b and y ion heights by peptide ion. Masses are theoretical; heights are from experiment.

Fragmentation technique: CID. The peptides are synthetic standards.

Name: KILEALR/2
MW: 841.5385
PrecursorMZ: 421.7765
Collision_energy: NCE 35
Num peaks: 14
175.12 38 y1
242.19 64 b2
278.18 1 b5++
288.20 21 y2
301.19 4 y5++
355.27 32 b3
357.73 15 y6++
359.24 91 y3
484.31 17 b4
488.28 177 y4
555.35 6 b5
601.37 999 y5
668.43 37 b6
714.45 802 y6

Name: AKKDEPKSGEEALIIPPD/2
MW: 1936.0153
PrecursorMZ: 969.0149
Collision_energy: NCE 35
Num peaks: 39
328.15 329 y3
328.23 329 b3
441.23 32 y4
443.26 7 b4
471.26 2 b9++
554.32 16 y5
572.30 41 b5
600.30 1 b11++
667.40 10 y6
669.36 6 b6
683.37 12 y13++
692.36 20 b13++
738.44 30 y7
748.90 93 b14++
797.45 33 b7
805.40 535 y15++
805.44 535 b15++
853.97 174 b16++
867.48 12 y8
869.45 30 y16++
884.48 19 b8
902.50 87 b17++
933.50 15 y17++
941.51 23 b9
996.52 4 y9
1053.55 6 y10
1070.55 14 b10
1140.58 5 y11
1199.59 20 b11
1268.67 1 y12
1270.63 12 b12
1365.73 60 y13
1383.71 29 b13
1494.77 10 y14
1496.80 109 b14
1609.80 999 y15
1609.88 999 b15
1706.93 3 b16
1737.89 1 y16

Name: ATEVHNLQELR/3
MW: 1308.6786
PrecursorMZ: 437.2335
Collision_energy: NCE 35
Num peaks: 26
173.09 94 b2
175.12 15 y1
209.13 8 y3++
273.16 10 y4++
288.20 26 y2
302.13 9 b3
326.66 7 b6++
329.70 17 y5++
383.20 48 b7++
401.20 13 b4
417.25 161 y3
447.23 30 b8++
455.25 58 y7++
504.78 125 y8++
511.75 17 b9++
538.26 6 b5
545.30 83 y4
568.29 6 b10++
569.30 999 y9++
619.83 153 y10++
652.30 7 b6
658.39 12 y5
765.39 5 b7
772.43 8 y6
893.45 1 b8
1008.56 1 y8

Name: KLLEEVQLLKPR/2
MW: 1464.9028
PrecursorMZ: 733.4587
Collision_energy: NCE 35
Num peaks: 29
242.19 45 b2
272.17 522 y2
355.27 90 b3
356.72 32 b6++
377.75 3 y6++
400.27 831 y3
427.28 42 y7++
477.29 5 b8++
484.31 80 b4
491.81 96 y8++
513.35 416 y4
556.33 87 y9++
612.87 999 y10++
613.36 999 b5
626.43 440 y5
646.40 19 b11++
669.41 940 y11++
712.42 302 b6
754.49 696 y6
840.48 158 b7
853.56 627 y7
953.57 315 b8
982.60 692 y8
1066.65 948 b9
1111.65 630 y9
1194.75 343 b10
1224.73 473 y10
1291.80 26 b11
1337.82 163 y11